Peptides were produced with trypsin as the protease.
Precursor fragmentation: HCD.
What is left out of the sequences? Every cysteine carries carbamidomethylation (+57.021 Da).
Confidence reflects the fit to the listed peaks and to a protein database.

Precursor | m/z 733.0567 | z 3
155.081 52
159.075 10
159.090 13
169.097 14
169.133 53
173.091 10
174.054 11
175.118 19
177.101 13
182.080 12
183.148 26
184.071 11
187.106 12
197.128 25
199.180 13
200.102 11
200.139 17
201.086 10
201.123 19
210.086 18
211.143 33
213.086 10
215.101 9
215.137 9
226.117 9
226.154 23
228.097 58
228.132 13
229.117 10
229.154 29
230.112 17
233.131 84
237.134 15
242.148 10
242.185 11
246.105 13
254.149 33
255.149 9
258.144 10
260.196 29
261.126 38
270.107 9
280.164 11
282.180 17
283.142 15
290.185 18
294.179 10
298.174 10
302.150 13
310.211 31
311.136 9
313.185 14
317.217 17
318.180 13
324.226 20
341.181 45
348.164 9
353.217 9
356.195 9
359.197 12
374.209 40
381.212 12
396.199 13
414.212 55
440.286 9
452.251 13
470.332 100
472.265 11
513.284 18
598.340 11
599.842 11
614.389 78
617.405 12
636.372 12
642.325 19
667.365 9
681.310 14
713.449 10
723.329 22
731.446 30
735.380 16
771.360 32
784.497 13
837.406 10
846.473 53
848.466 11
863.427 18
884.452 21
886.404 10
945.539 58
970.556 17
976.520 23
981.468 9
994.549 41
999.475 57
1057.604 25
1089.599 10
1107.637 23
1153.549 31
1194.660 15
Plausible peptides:
* LYHVEELDPGVVDNFPLLK (99%)
Elemental formula: C103H157N23O30
Cleavages seen: 13 of 18
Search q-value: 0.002
Cleavage: one end was not made by the enzyme
Residues the ladder does not order: L1-H3, P9-G10, P16-L17, L18-K19
Peak assignments: 242.185 (y2-H2O), 254.149 (int PGV), 260.196 (y2), 270.107 (int DPG), 324.226 (int PLL), 353.217 (int PGVV), 396.199 (b3-H2O), 414.212 (b3), 470.332 (y4), 513.284 (b4), 599.842 (y11²⁺), 617.405 (y5), 642.325 (b5), 731.446 (y6), 771.360 (b6), 846.473 (y7), 884.452 (b7), 945.539 (y8), 981.468 (b8-H2O), 999.475 (b8), 1153.549 (b10)